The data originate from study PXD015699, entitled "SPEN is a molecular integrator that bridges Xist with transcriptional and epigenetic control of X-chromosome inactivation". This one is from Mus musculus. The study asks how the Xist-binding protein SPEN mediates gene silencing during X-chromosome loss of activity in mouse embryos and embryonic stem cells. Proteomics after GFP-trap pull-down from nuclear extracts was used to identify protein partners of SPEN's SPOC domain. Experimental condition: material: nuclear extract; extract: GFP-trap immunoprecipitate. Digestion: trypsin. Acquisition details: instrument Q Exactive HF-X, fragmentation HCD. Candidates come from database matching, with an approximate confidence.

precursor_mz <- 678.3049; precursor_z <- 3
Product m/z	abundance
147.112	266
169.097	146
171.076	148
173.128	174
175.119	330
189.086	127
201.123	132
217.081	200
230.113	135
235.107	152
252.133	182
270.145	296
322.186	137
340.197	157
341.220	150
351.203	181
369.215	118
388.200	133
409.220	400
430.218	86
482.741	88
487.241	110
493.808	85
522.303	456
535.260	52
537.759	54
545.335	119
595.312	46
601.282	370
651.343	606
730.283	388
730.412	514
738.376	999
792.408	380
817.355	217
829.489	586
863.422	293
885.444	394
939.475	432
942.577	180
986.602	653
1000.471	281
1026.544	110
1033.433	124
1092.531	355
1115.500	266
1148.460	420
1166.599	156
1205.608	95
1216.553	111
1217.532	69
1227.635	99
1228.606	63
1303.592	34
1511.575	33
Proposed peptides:
* RWSGNESTDDFSELSFR (very strong, 99%)
Calculated monoisotopic mass: 2031.8922 Da; Error: +0.3 ppm; Bond coverage: 14 of 16; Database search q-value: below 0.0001; Observed mass: 2031.893 Da
Matched peaks: 171.076 [internal ST-H2O], 173.128 [internal LS-CO], 175.119 [y1], 189.086 [internal ST], 201.123 [internal LS], 217.081 [internal ES], 235.107 [internal FS], 322.186 [y2], 409.220 [y3], 430.218 [b3], 487.241 [b4], 522.303 [y4], 601.282 [b5], 651.343 [y5], 738.376 [y6], 817.355 [b7], 885.444 [y7], 1000.471 [y8], 1033.433 [b9], 1115.500 [y9], 1148.460 [b10], 1216.553 [y10], 1303.592 [y11]
Probable second peptide in the scan: VRDTYLDTQIVGQTGVIR [z=3] - 829.489 [y8], 863.422 [b7], 942.577 [y9], 1092.531 [b9], 1205.608 [b10]